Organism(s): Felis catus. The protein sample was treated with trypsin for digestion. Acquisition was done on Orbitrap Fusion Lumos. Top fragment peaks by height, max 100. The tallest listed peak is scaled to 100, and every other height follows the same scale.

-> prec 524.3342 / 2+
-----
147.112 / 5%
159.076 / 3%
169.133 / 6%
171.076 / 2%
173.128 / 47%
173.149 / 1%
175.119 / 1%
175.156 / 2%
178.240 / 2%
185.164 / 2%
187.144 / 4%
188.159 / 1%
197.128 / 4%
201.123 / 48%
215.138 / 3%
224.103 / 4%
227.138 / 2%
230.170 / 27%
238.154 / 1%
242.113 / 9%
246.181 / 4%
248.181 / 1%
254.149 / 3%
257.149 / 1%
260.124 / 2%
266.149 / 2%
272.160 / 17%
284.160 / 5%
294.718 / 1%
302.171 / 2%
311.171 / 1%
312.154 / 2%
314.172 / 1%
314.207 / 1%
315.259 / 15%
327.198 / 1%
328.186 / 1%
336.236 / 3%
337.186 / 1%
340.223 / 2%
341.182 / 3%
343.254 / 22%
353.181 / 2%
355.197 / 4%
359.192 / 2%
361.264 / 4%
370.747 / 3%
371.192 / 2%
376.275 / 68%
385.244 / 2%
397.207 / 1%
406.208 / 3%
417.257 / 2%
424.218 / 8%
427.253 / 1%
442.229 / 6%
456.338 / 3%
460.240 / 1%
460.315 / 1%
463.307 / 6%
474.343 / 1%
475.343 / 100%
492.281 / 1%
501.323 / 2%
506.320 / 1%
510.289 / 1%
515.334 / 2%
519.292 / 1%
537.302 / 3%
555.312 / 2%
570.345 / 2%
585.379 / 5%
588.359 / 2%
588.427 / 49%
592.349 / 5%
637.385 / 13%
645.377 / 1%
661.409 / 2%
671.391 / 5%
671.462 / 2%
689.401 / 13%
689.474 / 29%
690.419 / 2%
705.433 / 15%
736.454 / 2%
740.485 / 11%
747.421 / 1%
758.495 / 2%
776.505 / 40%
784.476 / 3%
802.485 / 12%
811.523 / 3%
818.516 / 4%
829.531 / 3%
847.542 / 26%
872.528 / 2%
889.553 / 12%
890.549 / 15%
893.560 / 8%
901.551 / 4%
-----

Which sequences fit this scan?
SLASTLVK[TMT6plex] (high, 99%)

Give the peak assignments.
159.076 is int AS, 173.128 is a2, 187.144 is int TL-CO, 197.128 is int TL-H2O, 201.123 is b2, 215.138 is int TL, 230.170 is tag ion, 242.113 is int AST-H2O, 254.149 is b3-H2O, 260.124 is int AST, 272.160 is b3, 284.160 is int STL-H2O, 302.171 is int STL, 314.207 is int TLV, 336.236 is y4-H2O(2+), 341.182 is b4-H2O, 359.192 is b4, 376.275 is y1, 442.229 is b5-H2O, 460.240 is b5, 475.343 is y2, 555.312 is b6-H2O, 588.427 is y3, 671.462 is y4-H2O, 689.474 is y4, 758.495 is y5-H2O, 776.505 is y5, 829.531 is y6-H2O, 847.542 is y6

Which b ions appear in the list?
b2, b3, b4 and b5.

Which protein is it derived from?
Ig kappa chain (A0A291NH26), residues 226 to 233 (other genes whose proteins hold it: 36).

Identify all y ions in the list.
y1, y2, y3, y4, y5 and y6.